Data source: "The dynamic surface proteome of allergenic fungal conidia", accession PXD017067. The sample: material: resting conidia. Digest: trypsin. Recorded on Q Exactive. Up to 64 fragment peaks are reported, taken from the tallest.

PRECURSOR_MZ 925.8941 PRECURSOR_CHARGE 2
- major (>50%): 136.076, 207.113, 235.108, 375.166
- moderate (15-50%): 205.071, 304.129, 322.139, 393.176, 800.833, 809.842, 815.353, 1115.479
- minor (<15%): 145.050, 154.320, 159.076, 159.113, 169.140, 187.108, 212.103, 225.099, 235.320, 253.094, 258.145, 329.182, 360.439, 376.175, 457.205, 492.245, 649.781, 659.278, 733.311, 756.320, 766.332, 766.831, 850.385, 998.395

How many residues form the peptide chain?
A total of 16 residues.

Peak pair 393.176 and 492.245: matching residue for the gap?
Measured gap 99.069 versus residue mass 99.068: a match to valine (V).

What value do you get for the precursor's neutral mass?
1849.774 Da, found by subtracting 1.00728 from the m/z and multiplying the difference by 2.

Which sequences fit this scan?
YASAVEDHYKDDHSVD, 99%

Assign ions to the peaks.
136.076: imm Y, 159.076: int AS, 159.113: int SV-CO, 187.108: int SV, 207.113: a2, 225.099: int HS, 235.108: b2, 253.094: int DH, 258.145: int SAV, 304.129: b3-H2O, 322.139: b3, 329.182: int ASAV, 375.166: b4-H2O, 393.176: b4, 457.205: y4, 492.245: b5, 756.320: y13-H2O 2+, 766.332: b13 2+, 766.831: b13 2+ 13C, 800.833: b14-H2O 2+, 809.842: b14 2+, 815.353: y7, 1115.479: y9

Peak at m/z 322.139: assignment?
m/z 322.139, ion b3, the first 3 residues (YAS), charge 1+.